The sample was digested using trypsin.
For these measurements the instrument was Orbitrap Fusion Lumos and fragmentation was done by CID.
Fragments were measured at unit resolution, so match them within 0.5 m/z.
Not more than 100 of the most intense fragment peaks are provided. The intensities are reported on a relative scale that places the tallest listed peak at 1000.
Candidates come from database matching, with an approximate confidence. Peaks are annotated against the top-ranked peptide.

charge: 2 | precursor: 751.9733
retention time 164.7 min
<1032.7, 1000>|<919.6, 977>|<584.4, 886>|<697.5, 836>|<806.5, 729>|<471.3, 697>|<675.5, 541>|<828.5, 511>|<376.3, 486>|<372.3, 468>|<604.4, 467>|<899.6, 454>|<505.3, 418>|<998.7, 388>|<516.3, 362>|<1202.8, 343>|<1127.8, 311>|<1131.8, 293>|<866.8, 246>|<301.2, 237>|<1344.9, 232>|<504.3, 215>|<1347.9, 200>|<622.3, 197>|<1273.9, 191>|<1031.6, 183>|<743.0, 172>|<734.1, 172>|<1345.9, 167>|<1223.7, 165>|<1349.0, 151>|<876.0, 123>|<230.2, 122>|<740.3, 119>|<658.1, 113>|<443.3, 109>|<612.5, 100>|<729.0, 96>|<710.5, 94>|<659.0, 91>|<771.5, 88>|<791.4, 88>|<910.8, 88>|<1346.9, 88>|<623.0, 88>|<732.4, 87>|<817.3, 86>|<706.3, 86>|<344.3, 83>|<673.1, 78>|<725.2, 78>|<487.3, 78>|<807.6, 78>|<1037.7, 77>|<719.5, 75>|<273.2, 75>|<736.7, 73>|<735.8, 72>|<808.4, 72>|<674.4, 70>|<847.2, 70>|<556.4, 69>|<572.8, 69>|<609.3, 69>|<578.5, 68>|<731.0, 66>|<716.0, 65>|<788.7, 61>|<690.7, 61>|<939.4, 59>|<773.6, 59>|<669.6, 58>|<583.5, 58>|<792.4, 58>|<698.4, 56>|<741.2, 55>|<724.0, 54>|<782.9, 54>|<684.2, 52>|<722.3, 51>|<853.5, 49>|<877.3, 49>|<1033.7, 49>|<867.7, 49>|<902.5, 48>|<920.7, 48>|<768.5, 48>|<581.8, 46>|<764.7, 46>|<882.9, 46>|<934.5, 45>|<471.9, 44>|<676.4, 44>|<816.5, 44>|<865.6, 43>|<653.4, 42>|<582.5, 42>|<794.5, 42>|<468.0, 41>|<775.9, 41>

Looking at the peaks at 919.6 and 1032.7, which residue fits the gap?
gap=113.1; residue=leucine or isoleucine (L/I); residue mass=113.1

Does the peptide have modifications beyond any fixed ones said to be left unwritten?
Yes, as follows: a TMT 6/10/11-plex tag on the N-terminus and a TMT 6/10/11-plex tag on K10.

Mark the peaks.
1032.7 y_7
919.6 y_6
584.4 b_4
697.5 b_5
806.5 y_5
471.3 b_3
675.5 y_4
828.5 b_6
376.3 y_1
372.3 b_2
604.4 y_3
899.6 b_7
505.3 y_2
998.7 b_8
1202.8 y_9
1127.8 b_9
1131.8 y_8
301.2 b_1
743.0 precursor-H2O(2+)
443.3 a_3
344.3 a_2
487.3 y_2-H2O
807.6 y_5 isotope
273.2 a_1
556.4 a_4
698.4 b_5 isotope
1033.7 y_7 isotope
902.5 y_6-NH3
920.7 y_6 isotope
676.4 y_4 isotope

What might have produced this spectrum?
(+229.16)-AAVIIMAVEK(+229.16) 99%

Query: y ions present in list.
y1, y2, y3, y4, y5, y6, y7, y8 and y9.

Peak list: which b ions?
b1, b2, b3, b4, b5, b6, b7, b8 and b9.